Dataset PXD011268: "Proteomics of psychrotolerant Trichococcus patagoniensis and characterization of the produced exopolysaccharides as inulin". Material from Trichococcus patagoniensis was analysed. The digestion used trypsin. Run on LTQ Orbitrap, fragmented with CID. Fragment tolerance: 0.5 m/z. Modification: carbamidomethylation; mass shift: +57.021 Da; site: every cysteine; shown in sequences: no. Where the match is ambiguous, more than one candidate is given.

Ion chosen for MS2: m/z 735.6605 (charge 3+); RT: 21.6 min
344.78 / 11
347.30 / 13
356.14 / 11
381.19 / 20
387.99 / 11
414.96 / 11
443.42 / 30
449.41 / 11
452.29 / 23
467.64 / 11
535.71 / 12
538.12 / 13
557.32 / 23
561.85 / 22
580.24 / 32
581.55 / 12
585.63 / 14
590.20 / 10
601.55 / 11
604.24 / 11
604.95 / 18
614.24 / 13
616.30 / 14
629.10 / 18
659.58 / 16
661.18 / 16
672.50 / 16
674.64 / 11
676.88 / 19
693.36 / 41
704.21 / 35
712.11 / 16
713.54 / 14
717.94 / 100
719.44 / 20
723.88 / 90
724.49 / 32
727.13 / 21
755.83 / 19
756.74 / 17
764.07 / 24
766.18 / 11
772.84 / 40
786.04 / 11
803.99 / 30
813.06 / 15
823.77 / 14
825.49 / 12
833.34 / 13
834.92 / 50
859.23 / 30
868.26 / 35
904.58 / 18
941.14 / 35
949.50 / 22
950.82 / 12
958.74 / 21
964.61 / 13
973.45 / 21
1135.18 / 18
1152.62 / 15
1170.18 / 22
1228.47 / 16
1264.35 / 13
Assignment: SATDNATNM[+15.9949]INDM[+15.9949]TIQYNR
Confidence: 99%
Mods: oxidation on M9 and oxidation on M13
Chemical formula: C87H141N27O36S2
Monoisotopic mass: 2203.9474 Da
Precursor mass error: +5.6 ppm
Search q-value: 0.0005
Protein: ATP synthase gamma chain (atpG, A0A2T5IN58)
Species: Trichococcus patagoniensis
Precursor neutral mass: 2203.960 Da
Annotated peaks: 452.29 [y3], 580.24 [y4], 585.63 [y9(2+)], 661.18 [b7], 693.36 [y5], 772.84 [y12(2+)], 823.77 [y13(2+)], 859.23 [y14(2+)], 868.26 [b16-H2O(2+)], 941.14 [y7], 973.45 [y16(2+)], 1264.35 [b12]